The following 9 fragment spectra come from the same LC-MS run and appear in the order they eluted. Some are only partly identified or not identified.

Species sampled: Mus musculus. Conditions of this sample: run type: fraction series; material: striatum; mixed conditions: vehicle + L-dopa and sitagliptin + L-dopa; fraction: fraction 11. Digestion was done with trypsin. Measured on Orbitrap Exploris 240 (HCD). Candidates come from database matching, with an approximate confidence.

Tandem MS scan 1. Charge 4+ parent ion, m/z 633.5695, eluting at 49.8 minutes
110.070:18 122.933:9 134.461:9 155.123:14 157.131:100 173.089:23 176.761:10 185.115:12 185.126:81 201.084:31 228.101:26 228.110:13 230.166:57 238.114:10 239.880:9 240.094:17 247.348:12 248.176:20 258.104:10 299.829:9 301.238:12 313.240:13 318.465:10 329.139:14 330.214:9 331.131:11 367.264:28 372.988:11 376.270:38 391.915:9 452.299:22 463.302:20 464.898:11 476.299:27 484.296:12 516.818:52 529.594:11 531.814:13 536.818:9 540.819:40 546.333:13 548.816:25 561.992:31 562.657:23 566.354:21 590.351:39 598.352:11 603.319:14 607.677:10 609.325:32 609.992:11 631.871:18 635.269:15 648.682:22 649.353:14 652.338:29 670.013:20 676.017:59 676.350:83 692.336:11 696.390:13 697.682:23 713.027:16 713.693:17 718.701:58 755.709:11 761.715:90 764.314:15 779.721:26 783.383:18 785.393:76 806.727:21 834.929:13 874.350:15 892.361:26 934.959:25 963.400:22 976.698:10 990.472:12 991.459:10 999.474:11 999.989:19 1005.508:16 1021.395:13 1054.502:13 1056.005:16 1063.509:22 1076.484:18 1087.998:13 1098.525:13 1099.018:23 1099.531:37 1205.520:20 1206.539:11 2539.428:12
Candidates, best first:
#1 LAEQAERYDEM[Oxidation]VESMK[TMT6plex]K[TMT6plex] [low, 60%]
#2 LAEQAERYDEMVESM[Oxidation]K[TMT6plex]K[TMT6plex] [very low, 35%]
Positional isomers that this scan does not fully resolve.
Protein match: 14-3-3 protein epsilon (Ywhae, P62259)
Location: 13-29
Protein's organism: Mus musculus
Peak assignments (top candidate): a2 157.131, b2 185.126, whole tag 230.166, y2^2 367.264, y1 376.270, y4^2 476.299, y5-H2O^2 531.814, y5^2 540.819, y6^2 590.351, y16^3 806.727, b9 1076.484, b10 1205.520

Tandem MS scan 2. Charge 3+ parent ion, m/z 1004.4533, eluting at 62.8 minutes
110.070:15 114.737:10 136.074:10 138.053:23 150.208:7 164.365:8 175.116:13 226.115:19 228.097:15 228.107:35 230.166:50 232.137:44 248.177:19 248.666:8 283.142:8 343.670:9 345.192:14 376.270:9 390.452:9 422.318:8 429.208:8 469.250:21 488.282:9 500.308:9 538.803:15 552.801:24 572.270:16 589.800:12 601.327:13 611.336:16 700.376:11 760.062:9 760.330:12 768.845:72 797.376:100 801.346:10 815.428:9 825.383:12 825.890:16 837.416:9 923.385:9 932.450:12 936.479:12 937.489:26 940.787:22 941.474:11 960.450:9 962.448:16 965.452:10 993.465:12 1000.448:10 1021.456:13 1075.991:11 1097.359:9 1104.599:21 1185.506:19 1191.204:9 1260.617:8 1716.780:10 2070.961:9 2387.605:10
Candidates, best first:
#1 [TMT6plex]-NRQPPDSGPM[Oxidation]C[Carbamidomethyl]DLLWSDPQPQN[Deamidated]GR [fairly high, 90%]
PTMs: a TMT 6/10/11-plex tag on the N-terminus, oxidation on M10, carbamidomethylation on C11 and deamidation on N22
Error: -16.1 ppm
Protein match: Serine/threonine-protein phosphatase 5 (Ppp5c, Q60676)
Location: 372-395
Protein's organism: Mus musculus
Stretches of unproven order: N1-R2, Q3-D6, S7-P9, M10-L14, W15-D17, P18-Q19, P20-N22
Peak assignments: y1 175.116, whole tag 230.166, y2 232.137, b6^2 469.250, b2 500.308, y5 572.270, b9^2 589.800, b3-NH3 611.336, y7 797.376, b6 937.489, y10 1185.506

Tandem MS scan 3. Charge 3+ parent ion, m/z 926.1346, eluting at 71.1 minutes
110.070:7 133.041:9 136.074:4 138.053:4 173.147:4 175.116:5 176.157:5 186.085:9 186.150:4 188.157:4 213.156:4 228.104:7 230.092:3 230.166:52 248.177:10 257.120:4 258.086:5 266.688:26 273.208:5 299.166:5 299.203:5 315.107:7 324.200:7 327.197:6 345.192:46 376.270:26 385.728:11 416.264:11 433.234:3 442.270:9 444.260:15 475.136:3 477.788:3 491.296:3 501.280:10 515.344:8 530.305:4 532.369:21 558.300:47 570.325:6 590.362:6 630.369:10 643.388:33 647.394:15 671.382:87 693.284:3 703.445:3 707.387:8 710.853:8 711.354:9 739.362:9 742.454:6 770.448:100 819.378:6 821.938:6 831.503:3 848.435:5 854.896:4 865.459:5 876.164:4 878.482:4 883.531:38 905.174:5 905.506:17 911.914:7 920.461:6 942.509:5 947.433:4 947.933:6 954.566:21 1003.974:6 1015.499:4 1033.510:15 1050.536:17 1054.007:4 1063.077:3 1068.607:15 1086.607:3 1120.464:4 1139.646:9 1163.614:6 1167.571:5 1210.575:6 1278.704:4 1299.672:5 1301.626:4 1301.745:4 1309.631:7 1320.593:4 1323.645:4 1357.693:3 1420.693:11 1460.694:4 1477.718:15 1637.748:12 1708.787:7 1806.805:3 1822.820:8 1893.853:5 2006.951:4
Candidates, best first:
#1 [TMT6plex]-DVGGIVLANAC[Carbamidomethyl]GPC[Carbamidomethyl]IGQW[Dioxidation]DRK[TMT6plex] [fairly high, 90%]
PTMs: a TMT 6/10/11-plex tag on the N-terminus, carbamidomethylation on C11, carbamidomethylation on C14, dioxidation on W18 and a TMT 6/10/11-plex tag on K21
Error: -13.8 ppm
Protein match: Aconitate hydratase, mitochondrial (Aco2, Q99KI0)
Location: 438-458
Protein's organism: Mus musculus
Stretches of unproven order: G16-Q17
Peak assignments: imm(C(cam)) 133.041, int AN 186.085, int IV 213.156, int PC[Carbamidomethyl]-CO 230.092, whole tag 230.166, int ANA 257.120, int PC[Carbamidomethyl] 258.086, y2^2 266.688, int LAN 299.166, int C[Carbamidomethyl]GP 315.107, y3^2 324.200, int VGGI 327.197, b1 345.192, y1 376.270, a2 416.264, y4^2 433.234, b2 444.260, int C[Carbamidomethyl]GPC[Carbamidomethyl] 475.136, b3 501.280, y2-NH3 515.344, a4 530.305, y2 532.369, b4 558.300, y3-NH3 630.369, a5 643.388, y3 647.394, b5 671.382, y9^2 710.853, y9^2 13C 711.354, y10^2 739.362, a6 742.454, b6 770.448, y11^2 819.378, y4-NH3 848.435, y12^2 854.896, y4 865.459, b7 883.531, y13^2 911.914, precursor-NH3^3 920.461, y14^2 947.433, y14^2 13C 947.933, b8 954.566, y15^2 1003.974, y6-NH3 1033.510, y6 1050.536, b9 1068.607, b10 1139.646, y7 1163.614, b11 1299.672, y8 1323.645, y9 1420.693, y10-NH3 1460.694, y10 1477.718, y11 1637.748, y12 1708.787, y13 1822.820, y14 1893.853, y15 2006.951

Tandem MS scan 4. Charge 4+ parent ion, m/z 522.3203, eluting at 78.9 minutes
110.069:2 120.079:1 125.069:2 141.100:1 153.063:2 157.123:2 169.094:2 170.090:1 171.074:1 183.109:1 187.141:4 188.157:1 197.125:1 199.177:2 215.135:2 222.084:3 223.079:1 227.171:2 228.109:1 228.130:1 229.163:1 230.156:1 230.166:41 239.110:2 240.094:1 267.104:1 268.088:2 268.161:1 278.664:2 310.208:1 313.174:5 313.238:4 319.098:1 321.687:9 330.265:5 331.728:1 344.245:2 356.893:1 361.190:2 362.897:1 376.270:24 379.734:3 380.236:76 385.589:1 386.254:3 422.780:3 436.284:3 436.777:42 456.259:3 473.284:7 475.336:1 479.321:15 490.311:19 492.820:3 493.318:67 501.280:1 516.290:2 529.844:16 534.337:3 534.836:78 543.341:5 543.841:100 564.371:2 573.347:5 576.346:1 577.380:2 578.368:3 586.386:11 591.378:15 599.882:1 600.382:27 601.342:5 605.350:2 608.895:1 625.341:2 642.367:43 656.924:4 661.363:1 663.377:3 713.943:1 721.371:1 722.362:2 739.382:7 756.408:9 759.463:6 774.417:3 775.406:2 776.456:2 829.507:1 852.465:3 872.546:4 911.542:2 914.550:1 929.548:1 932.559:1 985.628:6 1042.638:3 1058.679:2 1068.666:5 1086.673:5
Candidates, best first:
#1 [TMT6plex]-K[TMT6plex]GDILTLLNST[Dehydrated]NK[TMT6plex] [medium, 80%]
#2 [TMT6plex]-K[TMT6plex]GDILTLLNS[Dehydrated]TNK[TMT6plex] [very low, 10%]
Positional isomers that this scan does not fully resolve.
Protein match: Spectrin alpha chain, non-erythrocytic 1 (Sptan1, P16546)
Location: 990-1002
Protein's organism: Mus musculus
Peak assignments (top candidate): int ST[Dehydrated]-H2O 153.063, int ST[Dehydrated] 171.074, int LT-CO 187.141, int LT-H2O 197.125, int IL-CO 199.177, int LT 215.135, int IL 227.171, int LN 228.130, whole tag 230.166, y3-NH3^2 278.664, y4-H2O^2 321.687, y1 376.270, b3^2 380.236, b4^2 436.777, y2-NH3 473.284, y2 490.311, b5^2 493.318, b6-H2O^2 534.836, b6^2 543.841, y3 573.347, b7-H2O^2 591.378, b7^2 600.382, y4-H2O 642.367, b8^2 656.924, b9^2 713.943, y5-H2O 756.408, b3 759.463, y5 774.417, b4 872.546, b5 985.628, a6 1058.679, b6-H2O 1068.666, b6 1086.673

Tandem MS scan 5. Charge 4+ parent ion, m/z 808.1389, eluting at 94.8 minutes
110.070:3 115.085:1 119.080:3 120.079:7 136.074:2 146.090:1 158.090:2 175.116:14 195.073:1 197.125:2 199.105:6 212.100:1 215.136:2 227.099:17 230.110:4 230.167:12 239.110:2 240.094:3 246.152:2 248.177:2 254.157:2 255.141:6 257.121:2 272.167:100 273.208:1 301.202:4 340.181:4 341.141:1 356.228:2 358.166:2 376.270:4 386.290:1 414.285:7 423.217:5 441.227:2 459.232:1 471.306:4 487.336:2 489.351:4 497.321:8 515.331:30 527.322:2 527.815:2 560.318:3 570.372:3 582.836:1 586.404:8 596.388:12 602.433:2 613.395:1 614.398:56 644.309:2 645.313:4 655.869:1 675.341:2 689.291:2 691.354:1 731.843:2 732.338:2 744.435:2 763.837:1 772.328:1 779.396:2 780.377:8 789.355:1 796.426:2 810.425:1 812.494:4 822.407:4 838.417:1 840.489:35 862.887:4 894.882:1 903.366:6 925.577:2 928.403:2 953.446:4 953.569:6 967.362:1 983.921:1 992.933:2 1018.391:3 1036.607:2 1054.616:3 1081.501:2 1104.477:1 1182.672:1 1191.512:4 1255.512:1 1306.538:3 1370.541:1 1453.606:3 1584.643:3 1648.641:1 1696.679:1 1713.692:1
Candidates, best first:
#1 [TMT6plex]-ALTVPELTQQMFDSK[TMT6plex]N[Deamidated]MM[Oxidation]AAC[Carbamidomethyl]DPR [low, 55%]
#2 [TMT6plex]-ALTVPELTQQMFDSK[TMT6plex]N[Deamidated]M[Oxidation]MAAC[Carbamidomethyl]DPR [low, 40%]
Positional isomers that this scan does not fully resolve.
Peak assignments (top candidate): imm(F) 120.079, y1-NH3 158.090, y1 175.116, int VP 197.125, int PE-CO 199.105, int TQ-H2O 212.100, int LT 215.136, int PE 227.099, int TQ 230.110, whole tag 230.167, y2-H2O 254.157, y2-NH3 255.141, int QQ 257.121, y2 272.167, a1 273.208, b1 301.202, int PEL 340.181, int TQQ 358.166, a2 386.290, b2 414.285, int PELT 441.227, a3 487.336, b3-H2O 497.321, b3 515.331, int DSK[TMT6plex] 560.318, a4 586.404, b4-H2O 596.388, b4 614.398, int DSK[TMT6plex]N[Deamidated] 675.341, y6 689.291, int SK[TMT6plex]N[Deamidated]M 691.354, y11-CH4SO^2 731.843, y11-CH4SO^2 13C 732.338, y11^2 763.837, y7-CH4SO 772.328, a6 812.494, b6 840.489, y13-CH4SO^2 862.887, y13^2 894.882, y8-CH4SO 903.366, a7 925.577, b7 953.569, y8 967.362, y9-CH4SO 1018.391, b8-H2O 1036.607, b8 1054.616, b9 1182.672

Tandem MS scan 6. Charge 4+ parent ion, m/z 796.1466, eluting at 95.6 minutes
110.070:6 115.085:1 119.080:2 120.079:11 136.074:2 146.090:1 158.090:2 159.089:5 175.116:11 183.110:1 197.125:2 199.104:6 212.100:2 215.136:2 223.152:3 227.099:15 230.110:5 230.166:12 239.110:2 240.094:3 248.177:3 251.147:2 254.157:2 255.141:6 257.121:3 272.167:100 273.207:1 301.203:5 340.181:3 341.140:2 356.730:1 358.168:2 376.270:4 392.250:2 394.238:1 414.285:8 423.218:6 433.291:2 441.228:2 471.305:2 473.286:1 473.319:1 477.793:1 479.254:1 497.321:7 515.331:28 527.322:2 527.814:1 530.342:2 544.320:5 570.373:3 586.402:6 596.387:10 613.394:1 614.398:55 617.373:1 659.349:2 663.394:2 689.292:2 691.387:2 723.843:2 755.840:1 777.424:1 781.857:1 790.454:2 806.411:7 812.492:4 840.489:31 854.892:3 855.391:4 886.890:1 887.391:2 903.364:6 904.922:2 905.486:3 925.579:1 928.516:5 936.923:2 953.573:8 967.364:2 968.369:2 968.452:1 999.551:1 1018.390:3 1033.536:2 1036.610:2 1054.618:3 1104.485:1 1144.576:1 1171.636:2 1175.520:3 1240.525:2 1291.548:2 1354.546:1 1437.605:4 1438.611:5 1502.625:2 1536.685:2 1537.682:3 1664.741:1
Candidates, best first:
#1 [TMT6plex]-ALTVPELTQQVFDAK[TMT6plex]N[Deamidated]MM[Oxidation]AAC[Carbamidomethyl]DPR [low, 55%]
#2 [TMT6plex]-ALTVPELTQQVFDAK[TMT6plex]N[Deamidated]M[Oxidation]MAAC[Carbamidomethyl]DPR [low, 40%]
Positional isomers that this scan does not fully resolve.
Protein match: Tubulin beta-5 chain (Tubb5, P99024)
Location: 283-306
Protein's organism: Mus musculus
Peak assignments (top candidate): imm(F) 120.079, y1-NH3 158.090, y1 175.116, int VP 197.125, int PE-CO 199.104, int TQ-H2O 212.100, int LT 215.136, int PE 227.099, int TQ 230.110, whole tag 230.166, y2-H2O 254.157, y2-NH3 255.141, int QQ 257.121, y2 272.167, a1 273.207, b1 301.203, int PEL 340.181, int TQQ 358.168, b2 414.285, int PELT 441.228, int K[TMT6plex]N[Deamidated] 473.286, b3-H2O 497.321, b3 515.331, int DAK[TMT6plex] 544.320, a4 586.402, b4-H2O 596.387, b4 614.398, int DAK[TMT6plex]N[Deamidated] 659.349, y6 689.292, int FDAK[TMT6plex] 691.387, y11-CH4SO^2 723.843, y11^2 755.840, a6 812.492, b6 840.489, y13-CH4SO^2 854.892, y13-CH4SO^2 13C 855.391, y13^2 886.890, y13^2 13C 887.391, y8-CH4SO 903.364, a7 925.579, b7 953.573, y8 967.364, y8 13C 968.369, y9-CH4SO 1018.390, b8-H2O 1036.610, b8 1054.618

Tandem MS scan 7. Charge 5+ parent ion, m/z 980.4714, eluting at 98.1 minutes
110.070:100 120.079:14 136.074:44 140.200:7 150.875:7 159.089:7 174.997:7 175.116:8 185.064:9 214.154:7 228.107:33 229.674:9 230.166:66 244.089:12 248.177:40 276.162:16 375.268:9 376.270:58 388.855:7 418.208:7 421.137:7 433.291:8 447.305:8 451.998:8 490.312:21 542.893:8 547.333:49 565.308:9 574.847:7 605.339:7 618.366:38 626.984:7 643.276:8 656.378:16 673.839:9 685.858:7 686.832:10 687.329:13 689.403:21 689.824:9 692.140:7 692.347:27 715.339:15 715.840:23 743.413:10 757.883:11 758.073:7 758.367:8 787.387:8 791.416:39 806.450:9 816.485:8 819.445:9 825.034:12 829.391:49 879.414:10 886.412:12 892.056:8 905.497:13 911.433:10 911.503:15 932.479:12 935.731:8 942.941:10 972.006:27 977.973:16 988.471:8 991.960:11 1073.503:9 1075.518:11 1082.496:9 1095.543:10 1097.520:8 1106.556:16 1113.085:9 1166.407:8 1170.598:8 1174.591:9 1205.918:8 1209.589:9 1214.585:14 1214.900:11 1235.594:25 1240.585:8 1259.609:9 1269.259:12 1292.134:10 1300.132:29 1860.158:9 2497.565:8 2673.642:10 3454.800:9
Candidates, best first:
#1 [TMT6plex]-FWEVISDEHGIDPTGSYHGDSDLQLERIN[Deamidated]VYYNEAAGNK[TMT6plex] [low, 55%]
#2 [TMT6plex]-FWEVISDEHGIDPTGSYHGDSDLQLERINVYYNEAAGNK[TMT6plex] with an M+1 precursor [very low, 20%]
#3 [TMT6plex]-FWEVISDEHGIDPTGSYHGDSDLQ[Deamidated]LERINVYYNEAAGNK[TMT6plex] [very low, 10%]
Protein match: Tubulin beta-2A chain (Tubb2a, Q7TMM9)
Location: 20-58
Protein's organism: Mus musculus
Peak assignments (top candidate): imm(H) 110.070, imm(F) 120.079, imm(Y) 136.074, imm(W) 159.089, whole tag 230.166, int NE 244.089, y1 376.270, y2 490.312, y3 547.333, y4 618.366, int PTGSYH 643.276, b9^2 686.832, b9^2 13C 687.329, y5 689.403, b3 692.347, b10^2 715.339, b10^2 13C 715.840, b4 791.416, b12^2 829.391, b22^3 892.056, y7 932.479, y8 1095.543, b7 1106.556, y17^2 1113.085, y18^2 1170.598, b8 1235.594, y9-H2O 1240.585, y21^2 1300.132

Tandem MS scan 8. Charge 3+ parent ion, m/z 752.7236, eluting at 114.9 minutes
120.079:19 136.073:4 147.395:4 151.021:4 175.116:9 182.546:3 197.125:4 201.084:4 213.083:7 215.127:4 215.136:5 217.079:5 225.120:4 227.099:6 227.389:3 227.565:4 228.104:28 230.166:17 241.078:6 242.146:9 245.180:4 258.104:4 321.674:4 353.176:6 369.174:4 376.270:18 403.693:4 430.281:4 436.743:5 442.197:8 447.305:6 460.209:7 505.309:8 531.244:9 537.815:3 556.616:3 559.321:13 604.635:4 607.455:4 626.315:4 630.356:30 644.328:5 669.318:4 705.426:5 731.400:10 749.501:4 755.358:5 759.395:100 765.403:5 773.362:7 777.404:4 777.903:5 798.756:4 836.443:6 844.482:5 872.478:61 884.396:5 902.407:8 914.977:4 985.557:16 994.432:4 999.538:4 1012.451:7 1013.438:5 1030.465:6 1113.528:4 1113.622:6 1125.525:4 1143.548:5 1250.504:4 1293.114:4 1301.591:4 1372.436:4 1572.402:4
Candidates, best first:
#1 [TMT6plex]-SLEAEILQLQEELAS[Dehydrated]SER [low, 40%]
#2 [TMT6plex]-SLEAEILQLQEELASS[Dehydrated]ER [low, 40%]
#3 [TMT6plex]-SLEAEILQLQEELASSE[Dehydrated]R [very low, 10%]
Positional isomers that this scan does not fully resolve.
Protein match: Myosin-10 (Myh10, Q61879)
Location: 1684-1701
Protein's organism: Mus musculus
Peak assignments (top candidate): y1 175.116, int EA 201.084, int SE 217.079, whole tag 230.166, int LQ 242.146, int QE 258.104, b2 430.281, y4-H2O 442.197, y4 460.209, y5 531.244, b3 559.321, y6-H2O 626.315, b4 630.356, y6 644.328, a5 731.400, y7-H2O 755.358, b5 759.395, y7 773.362, a6 844.482, b6 872.478, y8-H2O 884.396, y8 902.407, b7 985.557, y9-H2O 1012.451, y9-NH3 1013.438, y9 1030.465, b8 1113.622, y10 1143.548

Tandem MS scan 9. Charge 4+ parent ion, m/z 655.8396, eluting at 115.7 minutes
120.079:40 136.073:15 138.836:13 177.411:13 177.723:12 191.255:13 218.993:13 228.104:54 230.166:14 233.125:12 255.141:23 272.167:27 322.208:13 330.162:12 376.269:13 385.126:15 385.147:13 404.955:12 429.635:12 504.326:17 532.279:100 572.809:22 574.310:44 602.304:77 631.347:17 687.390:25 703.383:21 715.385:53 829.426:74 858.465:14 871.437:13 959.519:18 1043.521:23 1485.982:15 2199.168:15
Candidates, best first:
#1 [TMT6plex]-FD[Dehydrated]GALNVDLTEFQTNLVPYPR [very low, 35%]
Peak assignments: imm(F) 120.079, imm(Y) 136.073, whole tag 230.166, y2-NH3 255.141, y2 272.167, int DLT 330.162, y4 532.279, a4 574.310, b4 602.304, y5 631.347, a5 687.390, b5 715.385, b6 829.426, y7 858.465, y8 959.519, b8 1043.521